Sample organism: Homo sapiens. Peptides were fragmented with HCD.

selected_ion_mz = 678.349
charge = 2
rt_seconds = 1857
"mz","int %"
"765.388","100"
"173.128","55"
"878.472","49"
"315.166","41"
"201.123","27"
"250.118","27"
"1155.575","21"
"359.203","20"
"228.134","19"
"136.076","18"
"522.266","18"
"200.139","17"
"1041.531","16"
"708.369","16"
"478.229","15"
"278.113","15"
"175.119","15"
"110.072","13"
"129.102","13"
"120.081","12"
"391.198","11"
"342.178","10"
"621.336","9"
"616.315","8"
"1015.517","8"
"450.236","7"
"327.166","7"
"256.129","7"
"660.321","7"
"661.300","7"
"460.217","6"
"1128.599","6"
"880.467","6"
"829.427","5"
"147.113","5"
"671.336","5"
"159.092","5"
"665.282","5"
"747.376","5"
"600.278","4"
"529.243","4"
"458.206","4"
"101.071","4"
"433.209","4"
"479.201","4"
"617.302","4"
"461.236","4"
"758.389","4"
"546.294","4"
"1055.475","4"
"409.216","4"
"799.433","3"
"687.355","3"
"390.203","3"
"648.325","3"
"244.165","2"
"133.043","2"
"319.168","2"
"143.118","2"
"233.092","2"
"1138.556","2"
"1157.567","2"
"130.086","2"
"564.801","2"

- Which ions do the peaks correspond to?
  m/z 765.388: y7
m/z 173.128: a2
m/z 878.472: y8
m/z 315.166: b3
m/z 201.123: b2
m/z 250.118: int NY-CO
m/z 1155.575: y10
m/z 359.203: y3
m/z 228.134: int IN
m/z 136.076: imm. Y
m/z 522.266: y4
m/z 200.139: int IN-CO
m/z 1041.531: y9
m/z 708.369: y6
m/z 478.229: b4
m/z 278.113: int NY
m/z 175.119: y1
m/z 391.198: int INY
m/z 342.178: y3-NH3
m/z 621.336: y5
m/z 450.236: a4
m/z 460.217: b4-H2O
m/z 747.376: y7-H2O
m/z 1138.556: y10-NH3

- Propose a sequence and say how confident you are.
  SINYLGSVYPSR
Estimated confidence: 99%
Other possibilities: nothing close

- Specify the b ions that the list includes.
  b2, b3 and b4.

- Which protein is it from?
  3-ketodihydrosphingosine reductase (KDSR, Q06136), residues 143 to 154.

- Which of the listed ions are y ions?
  y1, y3, y4, y5, y6, y7, y8, y9 and y10.